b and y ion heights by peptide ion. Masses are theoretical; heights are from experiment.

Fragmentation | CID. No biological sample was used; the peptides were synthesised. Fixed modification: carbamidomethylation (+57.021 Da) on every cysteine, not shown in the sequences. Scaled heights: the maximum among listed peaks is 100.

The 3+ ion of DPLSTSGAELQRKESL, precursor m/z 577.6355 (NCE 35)
213.087 5 b2
219.134 1 y2
326.171 16 b3
348.177 1 y3
380.719 1 y6^2
413.203 10 b4
437.261 4 y7^2
476.271 1 y4
501.783 2 y8^2
514.251 2 b5
537.301 3 y9^2
565.812 80 y10^2
601.283 2 b6
609.328 35 y11^2
628.318 1 b12^2
632.373 1 y5
658.304 1 b7
659.852 40 y12^2
692.365 1 b13^2
703.368 100 y13^2
729.341 1 b8
756.886 1 b14^2
759.910 42 y14^2
760.431 36 y6
800.402 4 b15^2
808.436 1 y15^2
858.384 1 b9
873.515 1 y7
971.468 1 b10
1002.558 1 y8
1073.595 1 y9
1099.527 1 b11
1130.616 1 y10
1217.648 1 y11

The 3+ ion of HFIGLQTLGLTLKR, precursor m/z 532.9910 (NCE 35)
175.119 6 y1
208.653 1 y3^2
228.124 3 b4^2
259.176 2 y4^2
285.135 30 b2
303.214 6 y2
315.719 4 y5^2
344.229 12 y6^2
348.695 8 b6^2
398.219 6 b3
399.219 18 b7^2
400.771 9 y7^2
416.298 8 y3
451.295 12 y8^2
455.240 11 b4
484.272 9 b9^2
515.324 16 y9^2
517.346 31 y4
568.324 18 b5
571.866 4 y10^2
591.338 8 b11^2
600.377 28 y11^2
630.430 15 y5
647.880 14 b12^2
656.919 100 y12^2
687.451 84 y6
696.383 18 b6
730.453 74 y13^2
797.430 20 b7
800.535 14 y7
901.583 12 y8
910.515 4 b8
967.536 8 b9
1029.641 1 y9
1080.620 1 b10
1181.668 1 b11
1199.747 1 y11
1294.752 1 b12

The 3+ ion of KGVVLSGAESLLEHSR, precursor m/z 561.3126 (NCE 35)
175.119 2 y1
186.124 1 b2
200.109 3 y3^2
249.176 1 b5^2
262.151 8 y2
264.630 1 y4^2
285.192 3 b3
321.172 5 y5^2
321.203 5 b7^2
356.721 3 b8^2
377.714 6 y6^2
384.261 7 b4
399.210 23 y3
421.230 14 y7^2
421.243 14 b9^2
464.759 8 b10^2
485.751 3 y8^2
497.345 7 b5
521.270 3 y9^2
521.301 3 b11^2
528.253 47 y4
549.781 23 y10^2
584.377 5 b6
593.297 12 y11^2
641.337 56 y5
641.398 56 b7
642.364 20 b13^2
649.839 28 y12^2
699.373 25 y13^2
710.893 8 b14^2
712.435 11 b8
748.907 12 y14^2
754.409 14 b15^2
754.421 14 y6
777.418 100 y15^2
841.453 22 y7
841.478 22 b9
928.510 13 b10
970.495 4 y8
1041.532 13 y9
1041.594 13 b11
1098.554 3 y10
1154.678 2 b12
1185.586 4 y11
1283.721 2 b13
1298.670 1 y12
1397.738 1 y13

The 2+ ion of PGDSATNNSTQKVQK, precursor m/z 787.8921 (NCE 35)
270.108 15 b3
275.171 5 y2
357.140 5 b4
374.240 18 y3
428.178 10 b5
466.762 1 y8^2
502.335 14 y4
523.783 6 y9^2
529.225 3 b6
609.826 6 y11^2
630.393 9 y5
643.268 19 b7
650.810 17 b13^2
653.341 100 y12^2
710.855 16 y13^2
714.839 25 b14^2
731.441 12 y6
739.366 8 y14^2
757.311 37 b8
818.473 15 y7
844.343 6 b9
932.516 15 y8
1046.559 27 y9
1073.449 8 b11
1147.607 15 y10
1201.544 13 b12
1218.644 2 y11
1300.613 29 b13
1305.676 3 y12
1420.703 2 y13
1428.671 2 b14

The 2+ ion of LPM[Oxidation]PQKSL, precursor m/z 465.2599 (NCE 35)
132.102 1 y1
211.144 4 b2
219.134 11 y2
238.147 1 y4^2
286.674 1 y5^2
347.229 8 y3
356.197 2 b6^2
358.180 3 b3
360.191 21 y6^2
399.713 16 b7^2
408.718 100 y7^2
455.232 1 b4
475.287 1 y4
572.340 30 y5
583.291 7 b5
711.386 20 b6
719.376 13 y6
798.418 2 b7
816.428 5 y7

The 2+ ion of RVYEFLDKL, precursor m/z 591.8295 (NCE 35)
256.177 1 b2
260.197 20 y2
318.192 1 y5^2
348.179 1 b5^2
375.224 10 y3
382.713 1 y6^2
419.240 5 b3
462.235 4 b7^2
464.245 1 y7^2
488.308 4 y4
513.779 3 y8^2
526.282 23 b8^2
548.283 28 b4
635.376 11 y5
695.351 26 b5
764.419 1 y6
808.435 73 b6
923.462 100 b7
927.482 2 y7
1026.551 1 y8
1051.557 13 b8

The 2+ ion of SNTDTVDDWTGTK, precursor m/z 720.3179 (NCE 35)
202.082 5 b2
248.160 1 y2
303.130 29 b3
305.182 8 y3
406.230 11 y4
418.157 51 b4
461.219 2 y8^2
511.743 2 y9^2
519.205 62 b5
569.257 9 y10^2
592.309 27 y5
618.273 98 b6
619.780 36 y11^2
707.336 21 y6
733.300 32 b7
822.363 100 y7
848.327 46 b8
921.431 53 y8
1022.479 42 y9
1034.406 32 b9
1135.454 46 b10
1137.506 37 y10
1192.475 1 b11
1238.554 34 y11
1293.523 8 b12

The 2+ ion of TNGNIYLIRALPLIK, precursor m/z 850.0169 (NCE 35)
260.197 4 y2
273.119 1 b3
373.281 2 y3
387.162 3 b4
462.324 1 y8^2
470.334 49 y4
500.246 6 b5
523.293 2 b9^2
583.418 5 y5
600.397 5 y10^2
615.354 2 b11^2
654.455 7 y6
656.939 4 y11^2
663.880 14 b12^2
720.422 23 b13^2
742.472 20 y13^2
776.394 4 b7
776.964 10 b14^2
799.493 5 y14^2
810.556 22 y7
889.478 3 b8
923.640 11 y8
1036.724 13 y9
1045.579 7 b9
1116.616 8 b10
1199.787 23 y10
1229.700 100 b11
1312.871 4 y11
1326.753 3 b12
1426.914 1 y12
1439.837 15 b13
1483.936 2 y13
1552.921 13 b14

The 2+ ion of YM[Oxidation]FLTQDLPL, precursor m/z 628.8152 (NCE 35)
229.155 35 y2
311.106 1 b2
342.239 4 y3
457.266 4 y4
458.174 4 b3
571.258 15 b4
585.324 16 y5
672.306 7 b5
686.372 12 y6
799.456 4 y7
800.365 8 b6
915.392 7 b7
946.524 1 y8
1028.476 100 b8
1093.560 1 y9
1125.529 1 b9

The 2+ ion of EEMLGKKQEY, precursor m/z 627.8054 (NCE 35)
182.081 3 y1
259.092 23 b2
311.124 3 y2
348.190 1 y5^2
376.701 3 y6^2
390.133 19 b3
408.718 6 b7^2
433.243 11 y7^2
439.182 6 y3
472.747 5 b8^2
498.763 77 y8^2
503.217 4 b4
537.268 59 b9^2
560.238 3 b5
563.284 34 y9^2
567.277 28 y4
688.333 3 b6
695.372 12 y5
752.394 100 y6
816.428 14 b7
865.478 39 y7
944.487 10 b8
996.518 16 y8
1073.530 2 b9
1125.561 1 y9

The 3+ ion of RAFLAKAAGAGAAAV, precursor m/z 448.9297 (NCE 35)
189.123 2 y2
228.146 1 b2
260.160 1 y3
280.171 1 b5^2
331.198 1 y4
344.219 1 b6^2
375.214 1 b3
379.737 1 b7^2
388.219 1 y5
415.256 1 b8^2
429.246 1 y11^2
443.767 1 b9^2
459.256 1 y6
479.285 1 b10^2
488.298 1 b4
507.796 1 b11^2
516.278 1 y7
543.314 6 b12^2
559.322 1 y13^2
559.335 1 b5
587.315 1 y8
594.840 1 y14^2
614.352 100 b14^2
658.352 1 y9
687.430 1 b6
758.467 1 b7
786.447 1 y10
829.504 1 b8
857.484 1 y11
886.526 1 b9
957.563 1 b10
1014.584 1 b11
1085.621 1 b12

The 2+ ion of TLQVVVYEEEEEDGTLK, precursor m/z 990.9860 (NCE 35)
343.198 4 b3
361.245 3 y3
418.266 7 y4
442.266 9 b4
525.235 1 y9^2
533.293 13 y5
541.334 19 b5
640.403 24 b6
662.336 15 y6
671.288 1 y11^2
720.822 1 y12^2
770.357 2 y13^2
791.378 18 y7
803.466 21 b7
819.891 5 y14^2
883.920 14 y15^2
920.421 22 y8
932.509 21 b8
940.462 2 y16^2
1049.463 33 y9
1061.551 13 b9
1178.506 46 y10
1190.594 15 b10
1319.637 12 b11
1341.569 100 y11
1440.638 61 y12
1448.679 11 b12
1539.706 27 y13
1563.706 10 b13
1620.728 8 b14
1638.775 8 y14
1721.775 5 b15
1766.833 1 y15
1834.859 4 b16

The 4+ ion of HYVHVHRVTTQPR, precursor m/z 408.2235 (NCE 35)
136.589 1 y2^2
151.068 1 b2^2
175.119 3 y1
251.143 1 y4^2
258.466 1 b6^3
269.132 26 b4^2
272.172 16 y2
286.503 1 y7^3
301.130 9 b2
310.500 3 b7^3
318.666 6 b5^2
332.190 15 y8^3
343.523 1 b8^3
351.201 2 y6^2
365.212 52 y9^3
377.205 4 b9^3
387.196 6 b6^2
400.198 25 b3
400.230 25 y3
410.888 4 b10^3
410.899 4 y10^3
429.251 14 y7^2
443.921 9 y11^3
453.574 6 b11^3
465.246 2 b7^2
485.925 2 b12^3
497.781 81 y8^2
498.276 100 y12^3
501.278 5 y4
514.780 2 b8^2
537.257 34 b4
547.315 34 y9^2
565.304 2 b9^2
602.326 3 y5
615.828 11 b10^2
615.844 11 y10^2
636.325 3 b5
665.379 1 y11^2
679.857 1 b11^2
701.394 2 y6
773.384 1 b6
857.495 1 y7
994.554 1 y8

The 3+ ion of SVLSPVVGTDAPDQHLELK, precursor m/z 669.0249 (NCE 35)
187.108 1 b2
195.123 1 y3^2
260.197 1 y2
300.192 3 b3
320.195 1 y5^2
384.224 1 y6^2
387.224 4 b4
389.239 1 y3
441.738 1 y7^2
484.277 1 b5
490.264 1 y8^2
525.783 6 y9^2
583.296 1 y10^2
583.345 1 b6
633.820 1 y11^2
639.382 1 y5
662.331 1 y12^2
682.413 1 b7
711.865 2 y13^2
739.435 1 b8
752.376 1 b15^2
761.399 1 y14^2
767.441 1 y6
808.918 1 b16^2
809.925 38 y15^2
840.483 1 b9
853.441 32 y16^2
909.983 100 y17^2
929.981 1 b18^2
955.509 1 b10
959.518 1 y18^2
979.521 1 y8
1026.547 1 b11
1050.558 1 y9
1165.585 1 y10
1238.626 1 b13
1266.632 1 y11
1323.654 1 y12